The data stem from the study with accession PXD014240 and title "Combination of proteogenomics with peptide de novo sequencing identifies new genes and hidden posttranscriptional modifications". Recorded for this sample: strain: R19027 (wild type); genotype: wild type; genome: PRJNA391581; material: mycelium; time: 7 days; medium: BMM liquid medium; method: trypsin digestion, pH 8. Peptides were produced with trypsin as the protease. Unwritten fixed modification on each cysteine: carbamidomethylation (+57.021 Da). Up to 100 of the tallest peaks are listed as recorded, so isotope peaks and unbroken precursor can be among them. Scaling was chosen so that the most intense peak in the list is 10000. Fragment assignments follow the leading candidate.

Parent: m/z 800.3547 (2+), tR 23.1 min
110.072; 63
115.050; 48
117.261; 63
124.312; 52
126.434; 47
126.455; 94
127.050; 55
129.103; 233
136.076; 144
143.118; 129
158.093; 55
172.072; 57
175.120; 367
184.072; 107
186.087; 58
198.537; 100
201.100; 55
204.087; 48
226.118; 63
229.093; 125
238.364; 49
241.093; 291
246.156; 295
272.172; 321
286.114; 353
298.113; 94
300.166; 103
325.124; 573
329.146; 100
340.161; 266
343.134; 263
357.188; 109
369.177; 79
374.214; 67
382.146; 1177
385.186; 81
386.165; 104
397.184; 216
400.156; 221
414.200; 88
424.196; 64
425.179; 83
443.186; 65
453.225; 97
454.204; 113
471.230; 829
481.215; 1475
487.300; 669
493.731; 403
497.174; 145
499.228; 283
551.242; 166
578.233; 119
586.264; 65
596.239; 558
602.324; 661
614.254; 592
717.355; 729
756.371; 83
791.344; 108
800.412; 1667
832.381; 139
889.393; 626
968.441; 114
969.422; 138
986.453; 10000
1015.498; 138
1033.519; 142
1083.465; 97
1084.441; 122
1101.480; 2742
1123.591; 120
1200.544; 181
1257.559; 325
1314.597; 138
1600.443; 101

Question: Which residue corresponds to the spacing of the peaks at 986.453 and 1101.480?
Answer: The distance between the peaks is 115.027, which fits the residue mass of aspartate (D), 115.027.

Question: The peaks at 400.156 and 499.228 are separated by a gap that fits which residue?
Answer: For a gap of 99.072, the match is valine (V), with residue mass 99.068.

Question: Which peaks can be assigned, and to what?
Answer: y1 +R = 175.120, y2 +A = 246.156, y3 +Q = 374.214, y4 +L = 487.300, y5 +D = 602.324, y6 +D = 717.355, y7 +D = 832.381, y8 +G = 889.393, y9 +P = 986.453, y9^2+ = 493.731, y10 +D = 1101.480, y10^2+ = 551.242, y11 +V = 1200.544, y12 +G = 1257.559, y13 +G = 1314.597, b2 +GG = 115.050, b3 +G = 172.072, b4 +G = 229.093, b5 +G = 286.114, b6 +G = 343.134, b7 +G = 400.156, b8 +V = 499.228, b9 +D = 614.254, y1-NH3 = 158.093, y3-NH3 = 357.188, y9-H2O = 968.441, y9-NH3 = 969.422, y10-H2O = 1083.465, y10-NH3 = 1084.441, b6-H2O = 325.124, b7-H2O = 382.146, b8-H2O = 481.215, b9-H2O = 596.239, a4 = 201.100, a8 = 471.230, precursor-H2O^2+ = 791.344, int. GGVD = 329.146, int. GVDP = 369.177

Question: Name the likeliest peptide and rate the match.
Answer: GGGGGGGVDPGDDDLQAR (prob. 99%)

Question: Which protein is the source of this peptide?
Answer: DOA4-independent degradation protein 4 (SMACR_01872, A0A8S8ZT75), residues 268 to 285.